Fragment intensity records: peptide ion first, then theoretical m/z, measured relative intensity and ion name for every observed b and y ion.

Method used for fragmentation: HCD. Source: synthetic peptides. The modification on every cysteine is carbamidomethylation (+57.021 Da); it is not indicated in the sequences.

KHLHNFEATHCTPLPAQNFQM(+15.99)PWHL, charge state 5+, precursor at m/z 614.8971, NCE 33
{127.087, 5} b3³⁺
{132.102, 85} y1
{190.126, 6} b3²⁺
{258.656, 24} b4²⁺
{266.161, 51} b2
{269.161, 611} y2
{276.650, 103} y4²⁺
{315.677, 33} b5²⁺
{350.168, 28} y5²⁺
{379.245, 74} b3
{389.211, 69} b6²⁺
{405.872, 11} b10³⁺
{414.197, 25} y6²⁺
{453.733, 39} b7²⁺
{455.240, 101} y3
{459.216, 87} b11³⁺
{487.731, 47} y7²⁺
{489.251, 47} b8²⁺
{492.898, 356} b12³⁺
{525.249, 203} b13³⁺
{539.775, 20} b9²⁺
{544.753, 11} y8²⁺
{552.293, 510} y4
{562.944, 124} b14³⁺
{595.295, 93} b15³⁺
{608.305, 92} b10²⁺
{618.974, 23} b16³⁺
{630.347, 29} b5
{688.320, 105} b11²⁺
{692.827, 23} y11²⁺
{699.328, 207} y5
{699.674, 10} b18³⁺
{722.340, 12} y18³⁺
{738.844, 394} b12²⁺
{749.369, 18} y12²⁺
{765.354, 69} y19³⁺
{777.415, 17} b6
{787.370, 68} b13²⁺
{827.387, 118} y6
{843.912, 999} b14²⁺
{892.438, 22} b15²⁺
{906.458, 20} b7
{927.957, 144} b16²⁺
{974.455, 66} y7
{977.495, 14} b8
{991.986, 40} b17²⁺
{1078.543, 31} b9
{1088.498, 42} y8

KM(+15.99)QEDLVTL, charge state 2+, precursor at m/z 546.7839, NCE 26
{132.102, 136} y1
{233.150, 904} y2
{276.138, 5} b2
{324.637, 8} b5²⁺
{332.218, 24} y3
{381.179, 50} b6²⁺
{404.196, 7} b3
{430.713, 33} b7²⁺
{481.237, 276} b8²⁺
{533.239, 22} b4
{648.266, 114} b5
{761.350, 429} b6
{860.418, 999} b7
{961.466, 167} b8

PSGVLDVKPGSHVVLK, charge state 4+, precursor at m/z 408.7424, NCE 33
{147.113, 635} y1
{185.092, 133} b2
{242.114, 368} b3
{260.197, 517} y2
{279.504, 79} y8³⁺
{341.182, 461} b4
{359.265, 212} y3
{370.227, 72} y7²⁺
{392.212, 94} b12³⁺
{418.753, 999} y8²⁺
{454.266, 132} b5
{458.334, 155} y4
{482.801, 136} y9²⁺
{483.293, 126} y14³⁺
{532.335, 112} y10²⁺
{569.293, 420} b6
{587.814, 119} b12²⁺
{589.848, 127} y11²⁺
{646.390, 234} y12²⁺
{739.446, 281} y7
{836.499, 802} y8

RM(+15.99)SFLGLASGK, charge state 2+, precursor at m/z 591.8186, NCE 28
{147.113, 375} y1
{204.134, 750} y2
{291.166, 999} y3
{304.144, 21} b2
{354.679, 44} b6²⁺
{362.203, 483} y4
{391.176, 19} b3
{411.221, 191} b7²⁺
{446.739, 102} b8²⁺
{475.287, 65} y5
{490.255, 47} b9²⁺
{518.766, 25} b10²⁺
{532.309, 159} y6
{538.244, 43} b4
{645.393, 46} y7
{651.328, 132} b5
{708.350, 217} b6
{792.461, 21} y8
{821.434, 300} b7
{892.471, 333} b8
{979.503, 231} b9
{1026.529, 24} y10
{1036.524, 163} b10

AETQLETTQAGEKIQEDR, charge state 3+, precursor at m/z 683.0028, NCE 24
{175.119, 29} y1
{201.087, 315} b2
{290.146, 32} y2
{302.135, 98} b3
{394.717, 11} y6²⁺
{419.188, 12} y3
{430.193, 67} b4
{459.238, 7} y7²⁺
{487.749, 26} y8²⁺
{523.267, 30} y9²⁺
{543.277, 105} b5
{547.247, 24} y4
{587.297, 38} y10²⁺
{637.820, 117} y11²⁺
{660.331, 22} y5
{672.320, 60} b6
{688.344, 387} y12²⁺
{752.866, 919} y13²⁺
{773.368, 7} b7
{788.426, 14} y6
{809.408, 999} y14²⁺
{814.910, 4} b15²⁺
{873.437, 313} y15²⁺
{879.431, 4} b16²⁺
{917.469, 3} y7
{923.961, 599} y16²⁺
{974.490, 19} y8
{988.482, 11} y17²⁺
{1002.474, 3} b9
{1045.527, 15} y9
{1073.511, 4} b10
{1173.586, 3} y10
{1375.681, 5} y12

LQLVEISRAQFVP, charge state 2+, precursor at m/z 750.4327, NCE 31
{116.071, 363} y1
{215.139, 124} y2
{242.150, 999} b2
{355.234, 445} b3
{454.302, 84} b4
{470.285, 36} b8²⁺
{505.803, 30} b9²⁺
{569.833, 178} b10²⁺
{583.345, 54} b5
{629.861, 22} y11²⁺
{643.367, 87} b11²⁺
{696.429, 24} b6
{717.404, 30} y6
{783.461, 7} b7
{804.436, 121} y7
{917.520, 109} y8
{939.562, 59} b8
{1010.599, 68} b9
{1046.563, 246} y9
{1138.658, 200} b10
{1145.631, 210} y10
{1258.715, 314} y11
{1285.726, 247} b11
{1384.795, 184} b12

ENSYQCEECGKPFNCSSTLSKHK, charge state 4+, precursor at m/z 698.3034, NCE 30
{147.113, 161} y1
{244.093, 264} b2
{284.172, 261} y2
{331.125, 153} b3
{499.299, 101} y4
{581.288, 84} y10²⁺
{584.284, 145} y15³⁺
{612.383, 144} y5
{627.298, 132} y16³⁺
{670.312, 211} y17³⁺
{703.348, 822} y12²⁺
{713.430, 122} y6
{723.656, 999} y18³⁺
{766.342, 542} y19³⁺
{795.906, 254} y14²⁺
{800.462, 210} y7
{820.696, 192} y20³⁺
{849.707, 141} y21³⁺
{875.922, 283} y15²⁺
{887.495, 175} y8
{940.443, 369} y16²⁺
{1004.964, 141} y17²⁺
{1084.980, 277} y18²⁺

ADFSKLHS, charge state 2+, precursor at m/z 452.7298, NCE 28
{187.071, 548} b2
{243.109, 438} y2
{286.164, 36} y5²⁺
{334.140, 80} b3
{356.193, 212} y3
{359.698, 999} y6²⁺
{400.208, 191} b7²⁺
{417.211, 634} y7²⁺
{421.172, 32} b4
{484.288, 226} y4
{549.267, 32} b5
{571.320, 797} y5
{662.351, 71} b6
{718.388, 539} y6
{799.410, 16} b7
{833.415, 181} y7

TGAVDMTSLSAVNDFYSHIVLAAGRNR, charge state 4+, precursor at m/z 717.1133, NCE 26
{159.076, 354} b2
{175.119, 138} y1
{230.114, 763} b3
{329.182, 274} b4
{444.209, 138} b5
{501.944, 63} y13³⁺
{553.831, 74} y10²⁺
{578.301, 162} y15³⁺
{597.347, 119} y11²⁺
{611.324, 275} y16³⁺
{635.003, 131} y17³⁺
{664.013, 432} y18³⁺
{678.878, 203} y12²⁺
{701.708, 183} y19³⁺
{730.719, 247} y20³⁺
{752.413, 308} y13²⁺
{764.401, 401} y21³⁺
{809.926, 339} y14²⁺
{846.424, 437} y23³⁺
{866.948, 999} y15²⁺
{916.482, 607} y16²⁺
{952.000, 396} y17²⁺
{995.516, 846} y18²⁺

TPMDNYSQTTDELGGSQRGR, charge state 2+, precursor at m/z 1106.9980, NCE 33
{175.119, 30} y1
{559.218, 23} b5
{722.281, 30} b6
{830.459, 68} y8
{884.914, 999} y16²⁺
{937.372, 32} b8
{942.428, 114} y17²⁺
{959.502, 403} y9
{1007.948, 79} y18²⁺
{1254.494, 112} b11

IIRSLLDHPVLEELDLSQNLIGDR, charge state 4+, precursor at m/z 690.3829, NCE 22
{175.119, 61} y1
{227.175, 14} b2
{287.171, 18} y5²⁺
{290.146, 59} y2
{344.193, 48} y6²⁺
{347.167, 723} y3
{408.222, 140} y7²⁺
{451.738, 178} y8²⁺
{460.251, 813} y4
{474.785, 16} b8²⁺
{505.956, 20} b13³⁺
{508.280, 100} y9²⁺
{543.651, 37} b14³⁺
{565.794, 28} y10²⁺
{572.846, 20} b10²⁺
{573.336, 265} y5
{581.993, 137} b15³⁺
{619.688, 148} b16³⁺
{622.336, 11} y11²⁺
{629.388, 43} b11²⁺
{648.698, 279} b17³⁺
{687.378, 459} y6
{691.384, 223} b18³⁺
{693.909, 80} b12²⁺
{729.399, 306} b19³⁺
{758.430, 306} b13²⁺
{767.093, 448} b20³⁺
{804.788, 45} b21³⁺
{811.504, 6} b7
{814.972, 181} b14²⁺
{815.437, 270} y7
{823.795, 6} b22³⁺
{872.486, 999} b15²⁺
{902.469, 217} y8
{929.028, 371} b16²⁺
{948.562, 16} b8
{972.544, 146} b17²⁺
{1015.553, 23} y9
{1036.573, 57} b18²⁺
{1093.594, 100} b19²⁺
{1130.580, 16} y10
{1150.136, 43} b20²⁺